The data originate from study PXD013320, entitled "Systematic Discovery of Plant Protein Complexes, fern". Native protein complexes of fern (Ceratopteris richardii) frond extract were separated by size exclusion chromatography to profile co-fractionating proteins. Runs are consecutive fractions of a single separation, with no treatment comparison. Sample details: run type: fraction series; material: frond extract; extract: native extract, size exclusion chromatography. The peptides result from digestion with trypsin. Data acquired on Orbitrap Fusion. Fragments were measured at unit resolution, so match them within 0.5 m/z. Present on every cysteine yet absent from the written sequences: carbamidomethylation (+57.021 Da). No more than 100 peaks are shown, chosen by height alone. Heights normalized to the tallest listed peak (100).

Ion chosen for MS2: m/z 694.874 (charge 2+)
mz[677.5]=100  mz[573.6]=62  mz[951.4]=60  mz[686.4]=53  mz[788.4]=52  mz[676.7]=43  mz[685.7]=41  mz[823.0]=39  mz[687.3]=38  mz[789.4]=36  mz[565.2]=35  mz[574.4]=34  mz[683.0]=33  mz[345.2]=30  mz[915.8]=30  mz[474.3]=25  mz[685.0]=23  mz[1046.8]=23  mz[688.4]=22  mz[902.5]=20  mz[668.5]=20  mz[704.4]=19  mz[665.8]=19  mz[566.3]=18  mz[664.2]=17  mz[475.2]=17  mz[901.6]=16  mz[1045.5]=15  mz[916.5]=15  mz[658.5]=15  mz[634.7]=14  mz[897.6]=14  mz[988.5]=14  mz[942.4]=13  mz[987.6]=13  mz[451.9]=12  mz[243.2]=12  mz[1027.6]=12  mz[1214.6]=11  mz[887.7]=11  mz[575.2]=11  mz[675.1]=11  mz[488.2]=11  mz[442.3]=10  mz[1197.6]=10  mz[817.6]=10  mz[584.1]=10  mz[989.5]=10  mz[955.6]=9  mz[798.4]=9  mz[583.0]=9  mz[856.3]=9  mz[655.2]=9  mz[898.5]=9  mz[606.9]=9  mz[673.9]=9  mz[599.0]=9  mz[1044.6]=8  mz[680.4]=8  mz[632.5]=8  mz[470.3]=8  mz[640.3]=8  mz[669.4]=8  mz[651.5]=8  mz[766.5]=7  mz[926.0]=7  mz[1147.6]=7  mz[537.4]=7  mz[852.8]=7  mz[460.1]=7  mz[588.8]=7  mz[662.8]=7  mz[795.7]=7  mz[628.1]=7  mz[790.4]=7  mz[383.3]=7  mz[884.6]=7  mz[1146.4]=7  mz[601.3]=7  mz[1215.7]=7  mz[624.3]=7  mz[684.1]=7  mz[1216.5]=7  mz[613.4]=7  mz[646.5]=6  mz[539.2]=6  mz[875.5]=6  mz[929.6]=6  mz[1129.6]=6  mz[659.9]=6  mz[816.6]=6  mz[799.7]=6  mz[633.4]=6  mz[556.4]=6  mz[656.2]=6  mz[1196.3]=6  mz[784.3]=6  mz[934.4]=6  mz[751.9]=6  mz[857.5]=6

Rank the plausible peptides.
ELTGSLTNVEGLR (99%)

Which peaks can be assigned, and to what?
b2 at 243.2, y3 at 345.2, b4-H2O at 383.3, b5-H2O at 470.3, y4 at 474.3, b5 at 488.2, y5-NH3 at 556.4, b6 at 601.3, precursor-H2O^2+ at 685.7, y7 at 788.4, b8-H2O at 798.4, y8-NH3 at 884.6, y8 at 901.6, y9 at 988.5, y9 isotope at 989.5, b10 at 1044.6, y10 at 1045.5, y11-NH3 at 1129.6, b12-NH3 at 1197.6, b12 at 1214.6, b12 isotope at 1215.7

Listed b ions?
b2, b5, b6, b10 and b12.

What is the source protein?
6,7-dimethyl-8-ribityllumazine synthase (KP509_26G026400, A0A8T2RLT6), residues 82 to 94.

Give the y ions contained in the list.
y3, y4, y7, y8, y9 and y10.